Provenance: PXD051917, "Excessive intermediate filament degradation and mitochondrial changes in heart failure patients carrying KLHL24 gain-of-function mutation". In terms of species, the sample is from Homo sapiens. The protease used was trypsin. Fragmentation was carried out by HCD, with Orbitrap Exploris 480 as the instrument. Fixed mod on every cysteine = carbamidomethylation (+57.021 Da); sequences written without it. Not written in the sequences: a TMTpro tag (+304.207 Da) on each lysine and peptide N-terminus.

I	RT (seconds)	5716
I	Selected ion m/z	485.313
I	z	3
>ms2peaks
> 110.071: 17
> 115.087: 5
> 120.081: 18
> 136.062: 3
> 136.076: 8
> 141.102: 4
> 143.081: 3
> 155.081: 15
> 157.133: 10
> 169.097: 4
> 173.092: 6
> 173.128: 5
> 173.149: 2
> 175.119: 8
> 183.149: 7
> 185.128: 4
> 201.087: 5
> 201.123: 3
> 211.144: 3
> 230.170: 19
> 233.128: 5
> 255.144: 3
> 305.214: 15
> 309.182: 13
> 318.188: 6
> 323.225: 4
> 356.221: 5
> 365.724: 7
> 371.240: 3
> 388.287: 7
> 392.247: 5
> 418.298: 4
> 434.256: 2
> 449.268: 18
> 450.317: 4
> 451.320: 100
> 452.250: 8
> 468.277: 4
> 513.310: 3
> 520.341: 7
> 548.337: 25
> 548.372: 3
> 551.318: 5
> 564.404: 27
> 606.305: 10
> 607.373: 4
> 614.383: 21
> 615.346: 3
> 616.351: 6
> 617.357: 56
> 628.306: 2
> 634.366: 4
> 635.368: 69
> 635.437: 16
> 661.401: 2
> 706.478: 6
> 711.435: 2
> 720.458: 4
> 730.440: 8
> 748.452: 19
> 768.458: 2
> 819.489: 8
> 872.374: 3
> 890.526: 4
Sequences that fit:
1. SGVSLAALK (near certain, 99%)
Mods: only the fixed ones; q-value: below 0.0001; Residues the ladder does not order: none
Assignments:
115.087  int. AA-CO
143.081  int. AA
157.133  int. LA-CO
173.128  int. SL-CO
185.128  int. LA
201.123  int. SL
305.214  cleaved tag
392.247  b1
449.268  b2
451.320  y1
520.341  a3
548.337  b3
564.404  y2
607.373  a4
617.357  b4-H2O
635.368  b4
635.437  y3
706.478  y4
720.458  a5
730.440  b5-H2O
748.452  b5
819.489  b6
890.526  b7